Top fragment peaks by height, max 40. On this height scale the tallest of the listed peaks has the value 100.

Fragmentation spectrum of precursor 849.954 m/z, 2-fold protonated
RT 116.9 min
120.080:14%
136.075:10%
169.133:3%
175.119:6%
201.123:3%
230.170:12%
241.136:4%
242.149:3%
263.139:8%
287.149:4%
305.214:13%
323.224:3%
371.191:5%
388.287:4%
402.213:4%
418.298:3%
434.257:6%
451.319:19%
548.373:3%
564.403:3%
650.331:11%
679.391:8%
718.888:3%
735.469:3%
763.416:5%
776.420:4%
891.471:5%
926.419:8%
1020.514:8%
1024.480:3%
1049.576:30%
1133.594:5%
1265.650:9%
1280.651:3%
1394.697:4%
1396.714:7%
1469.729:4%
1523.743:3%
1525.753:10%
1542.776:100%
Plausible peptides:
1. [TMTpro]-ETDLQELFRPF (confidence 0.99)
Elemental formula: C72[13C]7H120N16[15N]2O23
Taxon: Mus musculus
Termini: one end was not made by the enzyme
Peaks accounted for:
| m/z | ion |
|---|---|
| 120.08 | imm(F) |
| 263.14 | y2 |
| 305.21 | intact tag |
| 371.19 | internal LQE |
| 402.21 | y3-NH3 |
| 434.26 | b1 |
| 650.33 | b3 |
| 679.39 | y5 |
| 718.89 | b9^2+ |
| 763.42 | b4 |
| 891.47 | b5 |
| 1020.51 | b6 |
| 1049.58 | y8 |
| 1133.59 | b7 |
| 1265.65 | y10 |

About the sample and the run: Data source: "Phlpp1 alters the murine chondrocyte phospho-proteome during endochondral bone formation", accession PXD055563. Organism of origin: Mus musculus. Sample details: material: chondrocytes; extract: total protein (unenriched); fraction: 04. Digestion: trypsin. The instrument in this experiment was Orbitrap Fusion Lumos.